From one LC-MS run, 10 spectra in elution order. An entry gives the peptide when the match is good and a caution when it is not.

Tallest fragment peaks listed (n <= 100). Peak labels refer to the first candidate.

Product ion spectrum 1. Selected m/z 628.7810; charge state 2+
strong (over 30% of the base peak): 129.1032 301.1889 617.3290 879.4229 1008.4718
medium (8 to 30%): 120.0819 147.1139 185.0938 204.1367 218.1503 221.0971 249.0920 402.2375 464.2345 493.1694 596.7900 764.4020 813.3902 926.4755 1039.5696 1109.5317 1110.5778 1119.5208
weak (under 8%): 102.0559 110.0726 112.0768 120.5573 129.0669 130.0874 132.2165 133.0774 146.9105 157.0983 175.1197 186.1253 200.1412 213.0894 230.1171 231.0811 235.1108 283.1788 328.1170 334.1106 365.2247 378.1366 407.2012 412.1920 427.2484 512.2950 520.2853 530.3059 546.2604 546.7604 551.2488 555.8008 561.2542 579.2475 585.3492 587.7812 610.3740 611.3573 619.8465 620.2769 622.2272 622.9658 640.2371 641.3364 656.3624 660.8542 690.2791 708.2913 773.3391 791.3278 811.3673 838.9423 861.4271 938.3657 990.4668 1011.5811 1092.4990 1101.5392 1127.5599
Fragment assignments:
147.1139 → y1
204.1367 → y2
301.1889 → y3
402.2375 → y4
530.3059 → y5
617.3290 → y6
764.4020 → y7
879.4229 → y8
1008.4718 → y9
1109.5317 → y10
249.0920 → b2
378.1366 → b3
493.1694 → b4
640.2371 → b5
129.1032 → y1-H2O
130.0874 → y1-NH3
186.1253 → y2-H2O
283.1788 → y3-H2O
512.2950 → y5-H2O
861.4271 → y8-H2O
990.4668 → y9-H2O
1092.4990 → y10-NH3
546.2604 → y10-H2O++
185.0938 → b2-CH4SO
231.0811 → b2-H2O
622.2272 → b5-H2O
791.3278 → b7-CH4SO
938.3657 → b8-H2O
221.0971 → a2
620.2769 → prec-NH3++
230.1171 → internal QT
235.1108 → internal FS
102.0559 → E immonium
120.0819 → F immonium
546.7604 → y10-H2O++ iso1
Ranking:
* M[Oxidation]TEDFSQTPGK, 99%
Modified residues: oxidation on M1
Monoisotopic mass: 1255.5391 Da
Error: +6.7 ppm
Matched intensity: 64%
From protein: Imidazoleglycerol-phosphate dehydratase (hisB, A0A8S0W4G6)

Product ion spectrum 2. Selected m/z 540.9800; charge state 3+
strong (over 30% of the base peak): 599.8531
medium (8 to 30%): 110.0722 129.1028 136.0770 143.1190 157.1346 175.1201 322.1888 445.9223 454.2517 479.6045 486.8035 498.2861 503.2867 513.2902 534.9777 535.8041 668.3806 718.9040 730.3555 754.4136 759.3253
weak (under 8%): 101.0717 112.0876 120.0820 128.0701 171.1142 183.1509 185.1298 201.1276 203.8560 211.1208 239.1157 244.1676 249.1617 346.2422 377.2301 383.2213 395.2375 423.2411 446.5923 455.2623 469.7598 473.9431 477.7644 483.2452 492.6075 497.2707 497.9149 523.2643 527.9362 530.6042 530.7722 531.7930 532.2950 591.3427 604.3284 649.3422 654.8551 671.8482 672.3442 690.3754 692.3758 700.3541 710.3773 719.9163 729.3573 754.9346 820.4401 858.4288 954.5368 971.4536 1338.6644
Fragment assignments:
486.8035 → y8++
599.8531 → y10++
668.3806 → y11++
445.9223 → y11+++
718.9040 → y12++
479.6045 → y12+++
754.4136 → y13++
503.2867 → y13+++
185.1298 → b2
423.2411 → b4
649.3422 → b6
129.1028 → y1-H2O
591.3427 → y10-NH3++
157.1346 → a2
534.9777 → prec-H2O+++
110.0722 → H immonium
112.0876 → R-NH3 immonium
Ranking:
* LATHPELRTELGRK, 90%
Modified residues: none
Monoisotopic mass: 1619.9107 Da
Error: +4.6 ppm
Matched intensity: 47%
From protein: Glycosyl transferase, family 1 (DEACI_0194, A0A8S0W1M8)

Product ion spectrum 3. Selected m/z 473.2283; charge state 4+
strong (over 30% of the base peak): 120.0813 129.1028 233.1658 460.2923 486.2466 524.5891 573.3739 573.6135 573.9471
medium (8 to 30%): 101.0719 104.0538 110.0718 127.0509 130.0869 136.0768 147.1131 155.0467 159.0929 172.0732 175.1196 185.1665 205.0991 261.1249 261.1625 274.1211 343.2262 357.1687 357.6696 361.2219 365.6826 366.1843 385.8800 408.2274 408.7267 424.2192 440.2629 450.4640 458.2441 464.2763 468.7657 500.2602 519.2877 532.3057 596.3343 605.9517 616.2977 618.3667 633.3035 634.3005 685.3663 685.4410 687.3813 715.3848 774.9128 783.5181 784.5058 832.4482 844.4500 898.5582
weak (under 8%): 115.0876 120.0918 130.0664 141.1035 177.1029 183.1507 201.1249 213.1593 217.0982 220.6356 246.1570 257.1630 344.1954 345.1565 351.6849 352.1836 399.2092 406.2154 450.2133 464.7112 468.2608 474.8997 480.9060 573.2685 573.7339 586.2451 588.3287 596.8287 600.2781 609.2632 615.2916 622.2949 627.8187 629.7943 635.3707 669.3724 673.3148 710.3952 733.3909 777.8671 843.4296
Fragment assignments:
175.1196 → y1
458.2441 → y4
685.3663 → y6
500.2602 → y8++
385.8800 → y9+++
424.2192 → y10+++
486.2466 → y11+++
524.5891 → y12+++
573.6135 → y13+++
172.0732 → b2
596.3343 → y5-H2O
777.8671 → y12-NH3++
155.0467 → b2-NH3
101.0719 → Q immonium
120.0813 → F immonium
159.0929 → W immonium
573.9471 → y13+++ iso1
Ranking:
* GNFDWDRWQARPGER, 99%
Modified residues: none
Monoisotopic mass: 1888.8717 Da
Error: +6.5 ppm
Matched intensity: 36%
From protein: Curved DNA-binding protein (DEACI_2490, A0A8S0WZ70)

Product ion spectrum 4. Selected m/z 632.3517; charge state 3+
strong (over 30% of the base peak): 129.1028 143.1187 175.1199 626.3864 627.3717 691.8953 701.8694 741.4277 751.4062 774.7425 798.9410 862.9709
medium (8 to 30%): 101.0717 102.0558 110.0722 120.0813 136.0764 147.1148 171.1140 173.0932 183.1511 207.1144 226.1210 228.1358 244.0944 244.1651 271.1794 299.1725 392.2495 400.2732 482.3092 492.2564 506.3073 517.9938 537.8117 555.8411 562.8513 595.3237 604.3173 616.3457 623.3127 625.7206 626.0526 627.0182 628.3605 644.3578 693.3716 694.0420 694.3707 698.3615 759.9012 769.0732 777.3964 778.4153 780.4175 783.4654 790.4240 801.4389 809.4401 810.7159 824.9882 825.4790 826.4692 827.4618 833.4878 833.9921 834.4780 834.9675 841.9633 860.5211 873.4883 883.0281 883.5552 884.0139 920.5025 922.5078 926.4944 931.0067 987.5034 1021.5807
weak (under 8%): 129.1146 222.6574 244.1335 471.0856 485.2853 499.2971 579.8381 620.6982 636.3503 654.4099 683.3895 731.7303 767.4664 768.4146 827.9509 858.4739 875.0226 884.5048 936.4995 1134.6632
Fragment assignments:
147.1148 → y1
400.2732 → y7++
506.3073 → y9++
562.8513 → y10++
627.3717 → y11++
691.8953 → y12++
741.4277 → y13++
798.9410 → y14++
862.9709 → y16++
171.1140 → b2
228.1358 → b3
299.1725 → b4
768.4146 → b15++
129.1028 → y1-H2O
683.3895 → y12-NH3++
790.4240 → y14-NH3++
759.9012 → b15-NH3++
143.1187 → a2
271.1794 → a4
244.0944 → internal GAD
102.0558 → E immonium
129.1146 → R immonium
Ranking:
* GLGADVEELPDGLRIRGK, 99%
Modified residues: none
Monoisotopic mass: 1894.0272 Da
Error: +3.2 ppm
Matched intensity: 36%
From protein: 3-phosphoshikimate 1-carboxyvinyltransferase (aroA, A0A8S0W8S4)

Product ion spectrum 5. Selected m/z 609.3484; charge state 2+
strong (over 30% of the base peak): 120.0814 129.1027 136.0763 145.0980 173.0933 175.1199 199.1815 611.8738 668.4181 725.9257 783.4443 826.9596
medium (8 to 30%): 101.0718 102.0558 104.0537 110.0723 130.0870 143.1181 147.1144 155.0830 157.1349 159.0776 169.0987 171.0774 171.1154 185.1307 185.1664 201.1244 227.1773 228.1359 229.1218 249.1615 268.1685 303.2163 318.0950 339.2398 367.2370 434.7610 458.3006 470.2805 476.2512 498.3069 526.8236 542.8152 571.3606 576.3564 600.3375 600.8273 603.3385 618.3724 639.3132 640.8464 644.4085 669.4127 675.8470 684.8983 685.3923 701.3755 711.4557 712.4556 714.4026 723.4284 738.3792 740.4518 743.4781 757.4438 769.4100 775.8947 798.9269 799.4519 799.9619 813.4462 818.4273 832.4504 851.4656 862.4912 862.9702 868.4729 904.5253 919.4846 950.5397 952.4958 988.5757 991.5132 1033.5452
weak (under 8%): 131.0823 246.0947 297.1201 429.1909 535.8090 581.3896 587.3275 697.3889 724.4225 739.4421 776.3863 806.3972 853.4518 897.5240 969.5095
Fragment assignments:
147.1144 → y1
476.2512 → y5
639.3132 → y6
738.3792 → y7
851.4656 → y8
950.5397 → y9
155.0830 → b2
268.1685 → b3
367.2370 → b4
129.1027 → y1-H2O
130.0870 → y1-NH3
339.2398 → a4
136.0763 → Y immonium
Ranking:
* PGLVLVYTGNGK, 90%
Modified residues: none
Monoisotopic mass: 1216.6816 Da
Error: +0.6 ppm
Matched intensity: 16%
From protein: Cob(I)yrinic acid a,c-diamide adenosyltransferase (DEACI_1920, A0A8S0XBI1)

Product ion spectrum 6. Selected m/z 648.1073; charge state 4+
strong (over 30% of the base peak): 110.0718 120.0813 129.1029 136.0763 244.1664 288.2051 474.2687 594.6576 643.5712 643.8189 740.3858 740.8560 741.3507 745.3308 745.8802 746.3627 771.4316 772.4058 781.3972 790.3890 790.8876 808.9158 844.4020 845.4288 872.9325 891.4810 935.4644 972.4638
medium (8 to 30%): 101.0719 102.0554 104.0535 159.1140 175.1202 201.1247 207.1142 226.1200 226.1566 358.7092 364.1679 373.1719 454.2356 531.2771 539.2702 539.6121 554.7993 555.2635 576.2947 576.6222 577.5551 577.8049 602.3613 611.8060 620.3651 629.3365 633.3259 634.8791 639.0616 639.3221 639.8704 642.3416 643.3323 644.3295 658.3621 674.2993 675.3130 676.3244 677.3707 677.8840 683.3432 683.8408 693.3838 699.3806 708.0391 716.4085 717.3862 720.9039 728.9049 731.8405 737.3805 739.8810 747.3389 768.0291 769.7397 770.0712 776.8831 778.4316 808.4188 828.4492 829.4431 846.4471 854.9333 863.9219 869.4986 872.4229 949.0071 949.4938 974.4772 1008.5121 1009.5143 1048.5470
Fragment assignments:
244.1664 → y2
869.4986 → y7
620.3651 → y11++
720.9039 → y13++
771.4316 → y14++
658.3621 → b6
772.4058 → b7
935.4644 → b8
1048.5470 → b9
129.1029 → y1-H2O
226.1566 → y2-H2O
207.1142 → b4-NH3++
159.1140 → a2
110.0718 → H immonium
120.0813 → F immonium
136.0763 → Y immonium
Ranking:
* SVSRLDNYLTSNGSLLNVKFHPK, 90%
Modified residues: none
Monoisotopic mass: 2588.3711 Da
Error: +11.2 ppm
Matched intensity: 22%
From protein: Formate C-acetyltransferase (DEACI_0759, A0A8S0W6S0)
Another precursor seems to contribute: RAGEMEAVQHLEEVYENKGEIR [z=4] - y1 175.1202, y2 288.2051, y4 474.2687, y5 602.3613, b6 674.2993, y6 716.4085, b7 745.3308, b8 844.4020, b9 972.4638, y8 1008.5121

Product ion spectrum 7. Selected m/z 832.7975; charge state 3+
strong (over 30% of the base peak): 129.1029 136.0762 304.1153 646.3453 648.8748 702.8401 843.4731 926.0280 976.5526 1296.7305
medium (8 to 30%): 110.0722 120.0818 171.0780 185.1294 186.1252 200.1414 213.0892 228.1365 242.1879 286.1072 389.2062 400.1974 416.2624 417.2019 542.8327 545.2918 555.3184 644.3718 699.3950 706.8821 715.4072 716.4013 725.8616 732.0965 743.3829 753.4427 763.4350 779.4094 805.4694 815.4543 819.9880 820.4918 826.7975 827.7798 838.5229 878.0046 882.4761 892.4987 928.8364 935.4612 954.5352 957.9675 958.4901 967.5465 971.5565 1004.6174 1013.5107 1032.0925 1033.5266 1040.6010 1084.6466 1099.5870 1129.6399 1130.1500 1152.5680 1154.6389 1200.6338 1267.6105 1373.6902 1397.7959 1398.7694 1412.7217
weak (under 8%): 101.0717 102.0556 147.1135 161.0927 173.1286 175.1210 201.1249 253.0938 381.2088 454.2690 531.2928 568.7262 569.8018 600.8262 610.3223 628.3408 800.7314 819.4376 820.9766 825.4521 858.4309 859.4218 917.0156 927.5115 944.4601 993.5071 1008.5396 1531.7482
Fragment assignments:
175.1210 → y1
416.2624 → y4
531.2928 → y5
644.3718 → y6
715.4072 → y7
843.4731 → y8
971.5565 → y9
1084.6466 → y10
542.8327 → y10++
1296.7305 → y12
648.8748 → y12++
1397.7959 → y13
699.3950 → y13++
763.4350 → y14++
819.9880 → y15++
926.0280 → y17++
976.5526 → y18++
1040.6010 → y19++
1154.6389 → y21++
304.1153 → b3
417.2019 → b4
545.2918 → b5
646.3453 → b6
743.3829 → b7
858.4309 → b8
1099.5870 → b10
1200.6338 → b11
600.8262 → b11++
1412.7217 → b13
825.4521 → y8-H2O
954.5352 → y9-NH3
917.0156 → y17-H2O++
967.5465 → y18-H2O++
1032.0925 → y19-NH3++
171.0780 → b2-H2O
286.1072 → b3-H2O
628.3408 → b6-H2O
882.4761 → b16-H2O++
161.0927 → a2
389.2062 → a4
826.7975 → prec-H2O+++
185.1294 → internal AL
213.0892 → internal PD
242.1879 → internal LK
454.2690 → internal PDLK
555.3184 → internal PDLKT
101.0717 → Q immonium
820.4918 → y15++ iso1
Ranking:
* STDLKTPDLKTPDLKQALDLAGR, 99%
Modified residues: none
Monoisotopic mass: 2495.3595 Da
Error: +4.5 ppm
Matched intensity: 59%
From protein: bis(5'-nucleosyl)-tetraphosphatase (symmetrical) (DEACI_0017, A0A8S0Y1B5)

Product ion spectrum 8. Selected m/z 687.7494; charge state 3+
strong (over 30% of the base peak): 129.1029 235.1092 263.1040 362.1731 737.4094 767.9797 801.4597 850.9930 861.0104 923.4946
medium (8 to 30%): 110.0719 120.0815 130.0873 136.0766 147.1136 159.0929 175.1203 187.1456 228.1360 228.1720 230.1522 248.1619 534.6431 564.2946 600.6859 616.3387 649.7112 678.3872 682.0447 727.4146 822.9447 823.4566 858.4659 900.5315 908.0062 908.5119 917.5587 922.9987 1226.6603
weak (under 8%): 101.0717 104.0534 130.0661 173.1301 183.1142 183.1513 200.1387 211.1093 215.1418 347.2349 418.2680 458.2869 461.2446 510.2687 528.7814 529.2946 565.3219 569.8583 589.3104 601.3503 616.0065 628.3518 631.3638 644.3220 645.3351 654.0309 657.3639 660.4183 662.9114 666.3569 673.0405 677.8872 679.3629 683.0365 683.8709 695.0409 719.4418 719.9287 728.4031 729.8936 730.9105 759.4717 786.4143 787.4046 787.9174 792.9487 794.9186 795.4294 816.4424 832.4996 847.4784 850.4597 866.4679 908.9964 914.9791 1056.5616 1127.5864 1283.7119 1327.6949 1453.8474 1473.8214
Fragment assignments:
175.1203 → y1
569.8583 → y9++
662.9114 → y11++
719.4418 → y12++
767.9797 → y13++
832.4996 → y14++
861.0104 → y15++
917.5587 → y16++
228.1360 → b2
759.4717 → y13-NH3++
211.1093 → b2-NH3
200.1387 → a2
101.0717 → Q immonium
Ranking:
* LNIGEPISVPIIQDLKRR, 90%
Modified residues: none
Monoisotopic mass: 2060.2106 Da
Error: +7.6 ppm
Matched intensity: 16%
From protein: CobQ/CobB/MinD/ParA nucleotide binding domain protein (DEACI_4121, A0A8S0W5M2)
Another precursor seems to contribute: DFVVKPFQADRVIEAVTK [z=3] - y1 147.1136, y2 248.1619, b2 263.1040, b3 362.1731, y4 418.2680, b4 461.2446, y13 1473.8214

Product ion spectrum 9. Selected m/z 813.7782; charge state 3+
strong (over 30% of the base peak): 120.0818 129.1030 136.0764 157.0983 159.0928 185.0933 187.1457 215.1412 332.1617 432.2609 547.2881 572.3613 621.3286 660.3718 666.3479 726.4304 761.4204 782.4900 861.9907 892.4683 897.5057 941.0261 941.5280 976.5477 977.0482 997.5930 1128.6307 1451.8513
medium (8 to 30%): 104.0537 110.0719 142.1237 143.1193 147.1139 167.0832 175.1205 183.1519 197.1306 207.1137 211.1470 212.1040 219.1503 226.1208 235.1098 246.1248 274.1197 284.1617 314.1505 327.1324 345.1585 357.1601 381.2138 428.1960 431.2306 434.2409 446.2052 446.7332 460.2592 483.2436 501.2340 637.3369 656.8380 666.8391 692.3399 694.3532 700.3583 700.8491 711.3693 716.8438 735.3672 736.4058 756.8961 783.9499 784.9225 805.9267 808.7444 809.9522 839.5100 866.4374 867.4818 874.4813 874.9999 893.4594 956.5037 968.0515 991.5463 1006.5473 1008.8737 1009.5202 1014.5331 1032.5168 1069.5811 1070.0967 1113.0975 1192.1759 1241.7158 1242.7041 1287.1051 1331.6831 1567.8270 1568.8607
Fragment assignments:
147.1139 → y1
572.3613 → y5
782.4900 → y7
839.5100 → y8
997.5930 → y10
1128.6307 → y11
1241.7158 → y12
1451.8513 → y14
726.4304 → y14++
783.9499 → y15++
861.9907 → y17++
897.5057 → y18++
941.0261 → y19++
976.5477 → y20++
1069.5811 → y21++
1113.0975 → y22++
215.1412 → b2
129.1030 → y1-H2O
197.1306 → b2-H2O
284.1617 → b3-H2O
187.1457 → a2
345.1585 → internal SWA
446.2052 → internal TSWA
104.0537 → M immonium
159.0928 → W immonium
941.5280 → y19++ iso1
977.0482 → y20++ iso1
Ranking:
* ITSWASAGVDPLIMGTGPIPATRK, 99%
Modified residues: none
Monoisotopic mass: 2438.2992 Da
Error: +5.6 ppm
Matched intensity: 42%
From protein: Acetyl-CoA acetyltransferase (DEACI_1120, A0A8S0XVR6)

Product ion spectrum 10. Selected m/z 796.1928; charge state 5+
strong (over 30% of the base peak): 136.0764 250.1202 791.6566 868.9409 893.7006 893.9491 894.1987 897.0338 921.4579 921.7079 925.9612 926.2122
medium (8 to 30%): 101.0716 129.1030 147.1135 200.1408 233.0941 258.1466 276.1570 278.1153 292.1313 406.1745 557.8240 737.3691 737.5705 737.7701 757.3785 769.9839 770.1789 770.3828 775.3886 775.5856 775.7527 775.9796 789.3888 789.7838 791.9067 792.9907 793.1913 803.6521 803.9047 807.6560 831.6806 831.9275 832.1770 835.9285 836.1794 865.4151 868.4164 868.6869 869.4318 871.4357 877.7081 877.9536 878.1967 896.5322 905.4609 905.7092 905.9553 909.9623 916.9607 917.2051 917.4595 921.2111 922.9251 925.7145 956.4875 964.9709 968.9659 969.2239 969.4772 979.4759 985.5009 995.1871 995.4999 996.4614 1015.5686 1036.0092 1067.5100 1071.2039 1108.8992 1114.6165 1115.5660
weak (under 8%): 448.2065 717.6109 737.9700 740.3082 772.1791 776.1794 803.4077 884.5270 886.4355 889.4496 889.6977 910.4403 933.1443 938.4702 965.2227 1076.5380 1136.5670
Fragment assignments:
147.1135 → y1
276.1570 → y2
448.2065 → y4
740.3082 → y6
996.4614 → y8
1067.5100 → y9
938.4702 → y25+++
278.1153 → b2
406.1745 → b3
129.1030 → y1-H2O
258.1466 → y2-H2O
250.1202 → a2
101.0716 → Q immonium
136.0764 → Y immonium
Ranking:
* NYQTMLDLNAGKGPVYM[Oxidation]RTEEAIANLAKQYEGDEK, 45%
* NYQTM[Oxidation]LDLNAGKGPVYMRTEEAIANLAKQYEGDEK, 40%
From protein: Adenylyl-sulfate reductase (DEACI_0465, A0A8S0XAH9)

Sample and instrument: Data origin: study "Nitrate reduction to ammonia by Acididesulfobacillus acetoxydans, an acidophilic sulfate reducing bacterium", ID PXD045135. The sample was prepared from Acididesulfobacillus acetoxydans. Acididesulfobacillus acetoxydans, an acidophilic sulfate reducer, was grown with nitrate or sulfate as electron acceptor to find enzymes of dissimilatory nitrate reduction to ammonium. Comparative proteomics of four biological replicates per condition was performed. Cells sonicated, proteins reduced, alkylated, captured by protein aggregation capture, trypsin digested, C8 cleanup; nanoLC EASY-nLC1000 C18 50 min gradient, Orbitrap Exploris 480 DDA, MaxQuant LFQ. Conditions of this sample: strain: DSM 29876; material: cells; medium: anoxic basal medium with glycerol and yeast extract; time: mid-exponential phase; treatment: sulfate as electron acceptor (20 mM sulfate). Enzyme used for proteolysis: trypsin. MS instrument: Orbitrap Exploris 480 | fragmentation: HCD.